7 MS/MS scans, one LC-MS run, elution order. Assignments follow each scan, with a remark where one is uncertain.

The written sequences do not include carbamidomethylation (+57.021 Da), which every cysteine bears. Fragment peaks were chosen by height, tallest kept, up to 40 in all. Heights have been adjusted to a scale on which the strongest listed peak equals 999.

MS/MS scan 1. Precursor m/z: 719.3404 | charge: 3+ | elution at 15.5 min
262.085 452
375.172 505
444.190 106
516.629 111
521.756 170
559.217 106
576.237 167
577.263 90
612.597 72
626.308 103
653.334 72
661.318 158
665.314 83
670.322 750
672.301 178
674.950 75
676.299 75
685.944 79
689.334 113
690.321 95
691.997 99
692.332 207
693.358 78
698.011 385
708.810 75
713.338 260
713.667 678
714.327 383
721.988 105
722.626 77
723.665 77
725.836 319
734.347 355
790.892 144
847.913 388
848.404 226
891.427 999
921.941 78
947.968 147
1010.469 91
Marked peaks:
521.756  y_9^2+
670.322  y_12^2+
734.347  y_13^2+
790.892  y_14^2+
847.913  y_15^2+
891.427  y_16^2+
947.968  y_17^2+
262.085  b_2
375.172  b_3
576.237  b_5
689.334  b_6
577.263  y_10-18^2+
661.318  y_12-18^2+
725.836  y_13-17^2+
444.190  b_4-18
559.217  b_5-17
672.301  b_6-17
698.011  parent-64^3+
713.338  parent-18^3+
713.667  parent-17^3+
Interpretation: M[Oxidation]NLSNLQPAEGSTHN[Deamidated]QNKR [unlikely]; or M[Oxidation]NLSNLQPAEGSTHNQN[Deamidated]KR [unlikely]; or M[Oxidation]NLSNLQPAEGSTHNQ[Deamidated]NKR [unlikely]
The fragments leave the site open.
Measured neutral mass: 2154.999 Da

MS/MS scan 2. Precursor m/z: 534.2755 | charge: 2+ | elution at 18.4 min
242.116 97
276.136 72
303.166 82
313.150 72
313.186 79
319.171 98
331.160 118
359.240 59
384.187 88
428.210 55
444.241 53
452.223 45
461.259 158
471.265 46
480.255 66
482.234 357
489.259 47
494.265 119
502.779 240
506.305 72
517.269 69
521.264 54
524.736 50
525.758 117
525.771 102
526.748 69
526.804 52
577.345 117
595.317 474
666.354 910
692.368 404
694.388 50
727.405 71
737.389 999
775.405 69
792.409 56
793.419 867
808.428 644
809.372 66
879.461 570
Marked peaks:
319.171  y_3
482.234  y_4
595.317  y_5
666.354  y_6
737.389  y_7
808.428  y_8
879.461  y_9
Interpretation: DAAAAAIYGSR selected as M+2 [probable]
Measured neutral mass: 1066.536 Da (M+2 peak)

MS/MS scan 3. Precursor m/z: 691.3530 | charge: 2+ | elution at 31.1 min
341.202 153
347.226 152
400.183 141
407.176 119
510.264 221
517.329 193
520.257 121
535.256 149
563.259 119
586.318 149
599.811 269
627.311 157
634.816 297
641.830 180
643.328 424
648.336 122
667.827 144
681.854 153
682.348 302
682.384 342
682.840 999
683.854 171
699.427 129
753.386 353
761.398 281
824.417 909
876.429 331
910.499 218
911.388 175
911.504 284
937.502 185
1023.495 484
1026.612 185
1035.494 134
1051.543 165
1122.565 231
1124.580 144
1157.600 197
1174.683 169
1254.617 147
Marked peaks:
347.226  y_3
517.329  y_5
761.398  y_7
876.429  y_8
1023.495  y_9
1122.565  y_10
627.311  y_11^2+
1035.494  b_9
341.202  b_3-18
682.348  parent-18^2+
682.840  parent-17^2+
Interpretation: KMVFDEDGISLK [likely]
Measured neutral mass: 1380.691 Da

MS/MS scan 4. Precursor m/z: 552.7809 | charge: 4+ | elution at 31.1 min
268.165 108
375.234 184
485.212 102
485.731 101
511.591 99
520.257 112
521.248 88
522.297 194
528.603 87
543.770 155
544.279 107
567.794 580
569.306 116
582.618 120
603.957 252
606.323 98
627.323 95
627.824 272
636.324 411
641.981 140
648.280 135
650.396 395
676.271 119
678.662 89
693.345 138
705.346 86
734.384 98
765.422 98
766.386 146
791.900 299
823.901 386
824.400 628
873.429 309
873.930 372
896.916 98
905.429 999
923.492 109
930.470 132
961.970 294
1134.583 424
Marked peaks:
375.234  y_3
522.297  y_4
650.396  y_5
765.422  y_6
923.492  y_8
1134.583  y_10
567.794  y_10^2+
636.324  y_11^2+
766.386  y_13^2+
823.901  y_14^2+
905.429  y_15^2+
603.957  y_15^3+
961.970  y_16^2+
627.323  y_11-18^2+
734.384  y_13-64^2+
791.900  y_14-64^2+
873.429  y_15-64^2+
896.916  y_15-17^2+
544.279  b_5-17
627.824  y_11-18^2+ iso1
824.400  y_14^2+ iso1
873.930  y_15-64^2+ iso1
Interpretation: VANLYDM[Oxidation]LHPNASDKFTVR selected as M+1 [confident]
Measured neutral mass: 2207.094 Da (M+1 peak)

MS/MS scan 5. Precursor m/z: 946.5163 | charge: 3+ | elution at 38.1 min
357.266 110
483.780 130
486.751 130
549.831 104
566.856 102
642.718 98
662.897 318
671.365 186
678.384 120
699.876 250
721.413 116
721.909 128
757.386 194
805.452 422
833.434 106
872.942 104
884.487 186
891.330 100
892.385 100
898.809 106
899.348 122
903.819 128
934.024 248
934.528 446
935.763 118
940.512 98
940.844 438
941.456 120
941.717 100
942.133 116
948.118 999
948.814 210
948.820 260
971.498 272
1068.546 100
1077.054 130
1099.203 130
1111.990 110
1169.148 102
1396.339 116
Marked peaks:
971.498  y_9
671.365  y_13^2+
699.876  y_14^2+
757.386  y_15^2+
1077.054  y_21^2+
903.819  y_26^3+
662.897  b_12^2+
805.452  b_15^2+
884.487  b_17^2+
934.024  b_18^2+
1068.546  y_21-17^2+
483.780  b_9-18^2+
940.512  parent-18^3+
940.844  parent-17^3+
934.528  b_18^2+ iso1
Interpretation: KKVESIAEVLQVN[Deamidated]GISAVPYHAGLDAK [probable]
Measured neutral mass: 2836.527 Da

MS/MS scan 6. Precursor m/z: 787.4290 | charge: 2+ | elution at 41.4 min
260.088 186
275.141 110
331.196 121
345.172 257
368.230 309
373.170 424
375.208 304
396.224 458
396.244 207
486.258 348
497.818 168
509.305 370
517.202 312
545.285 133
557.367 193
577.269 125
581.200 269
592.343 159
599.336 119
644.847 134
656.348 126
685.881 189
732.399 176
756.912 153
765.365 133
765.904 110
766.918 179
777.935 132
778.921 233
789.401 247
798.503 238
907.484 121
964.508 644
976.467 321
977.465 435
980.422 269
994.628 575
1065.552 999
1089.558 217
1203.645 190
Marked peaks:
907.484  y_7
964.508  y_8
1065.552  y_9
396.224  b_4
509.305  b_5
644.847  y_11-18^2+
592.343  b_6-18
368.230  a_4
778.921  parent-17^2+
Interpretation: [Delta:H(2)C(2)]-LAGQLTGYELDVIR [unlikely]
Measured neutral mass: 1572.843 Da

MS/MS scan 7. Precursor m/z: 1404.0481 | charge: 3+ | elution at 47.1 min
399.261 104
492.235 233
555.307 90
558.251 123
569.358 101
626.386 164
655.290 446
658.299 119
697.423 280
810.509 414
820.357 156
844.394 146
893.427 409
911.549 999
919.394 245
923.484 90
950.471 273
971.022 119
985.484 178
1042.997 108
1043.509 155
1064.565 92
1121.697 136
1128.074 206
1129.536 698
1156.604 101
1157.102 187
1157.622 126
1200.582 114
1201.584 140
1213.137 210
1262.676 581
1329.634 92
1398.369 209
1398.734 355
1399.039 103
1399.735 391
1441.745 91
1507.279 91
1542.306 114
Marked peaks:
492.235  y_4
655.290  y_5
919.394  y_7
1129.536  y_9
1200.582  y_10
893.427  y_17^2+
985.484  y_19^2+
399.261  b_4
569.358  b_6
626.386  b_7
697.423  b_8
810.509  b_9
911.549  b_10
1121.697  b_12
1201.584  y_10 iso1
Interpretation: VVVTGLGALTPIGNNIQEYWNALVN[Deamidated]GVSGAAPITYYDTEK selected as M+1 [unlikely]; or VVVTGLGALTPIGN[Deamidated]NIQEYWNALVNGVSGAAPITYYDTEK selected as M+1 [unlikely]; or VVVTGLGALTPIGNN[Deamidated]IQEYWNALVNGVSGAAPITYYDTEK selected as M+1 [unlikely]; or VVVTGLGALTPIGNNIQEYWN[Deamidated]ALVNGVSGAAPITYYDTEK selected as M+1 [unlikely]
Measured neutral mass: 4209.122 Da (M+1 peak)

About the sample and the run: This sample is of Flavobacterium sp. F52 origin. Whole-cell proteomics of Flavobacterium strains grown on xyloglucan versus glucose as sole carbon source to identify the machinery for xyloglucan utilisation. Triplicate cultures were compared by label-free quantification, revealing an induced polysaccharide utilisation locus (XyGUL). Protease: trypsin. Instrument | Orbitrap Fusion.